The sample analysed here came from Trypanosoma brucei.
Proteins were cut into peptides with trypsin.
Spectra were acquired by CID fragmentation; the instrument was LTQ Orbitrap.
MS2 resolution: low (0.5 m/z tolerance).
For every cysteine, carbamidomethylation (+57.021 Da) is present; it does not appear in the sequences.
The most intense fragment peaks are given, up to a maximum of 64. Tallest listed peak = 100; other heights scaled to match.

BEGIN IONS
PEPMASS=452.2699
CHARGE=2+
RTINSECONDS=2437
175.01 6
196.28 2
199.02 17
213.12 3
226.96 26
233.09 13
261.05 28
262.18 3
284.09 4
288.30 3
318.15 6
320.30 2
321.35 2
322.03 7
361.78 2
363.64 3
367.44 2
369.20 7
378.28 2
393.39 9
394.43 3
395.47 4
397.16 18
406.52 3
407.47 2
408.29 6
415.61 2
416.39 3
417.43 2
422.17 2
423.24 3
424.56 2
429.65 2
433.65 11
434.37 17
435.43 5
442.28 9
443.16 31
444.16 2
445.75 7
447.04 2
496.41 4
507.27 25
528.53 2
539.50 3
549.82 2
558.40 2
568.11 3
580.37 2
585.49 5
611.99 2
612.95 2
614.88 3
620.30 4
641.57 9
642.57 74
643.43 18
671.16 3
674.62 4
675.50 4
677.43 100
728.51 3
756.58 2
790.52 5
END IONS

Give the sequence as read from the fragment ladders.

For precursor m/z 452.2699 and charge 2+: neutral mass 902.525 Da.

The y ladder begins at 19.018 (water plus a proton) and is read from the C-terminus:
y(n) 408.29: +389.27 = unidentified residues
y(n) 507.27: +98.98 = V
y(n) 620.30: +113.03 = L/I
y(n) 677.43: +57.13 = G
y(n) 790.52: +113.09 = L/I
Interval from the last y ion to the full peptide (MH+): 113.01 = L/I

b series, read from the N-terminus, beginning at a proton (1.007):
b2 226.96: +225.95 = maybe E + P, or L/I + L/I; order not shown
b3 284.09: +57.13 = G
b4 397.16: +113.07 = L/I
b5 496.41: +99.25 = V
From the end of the b ladder to the whole peptide (MH+, less water): 389.11 = unidentified residues

Result: LLGLV<gap 389.27>, incomplete where a mass is shown. Each L may be isoleucine.

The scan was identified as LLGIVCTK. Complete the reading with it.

389.27 Da is C[+57.0215]TK, whose residues add up to 389.173.
The peptide's calculated mass is 902.526 Da.

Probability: 98%
Peak labels:
ion	m/z
y6	677.43
parent-H2O 2+	443.16
b2	226.96
y4	507.27
b4	397.16
a2	199.02
y3	408.29
y7	790.52
b3	284.09
b5	496.41
y5	620.30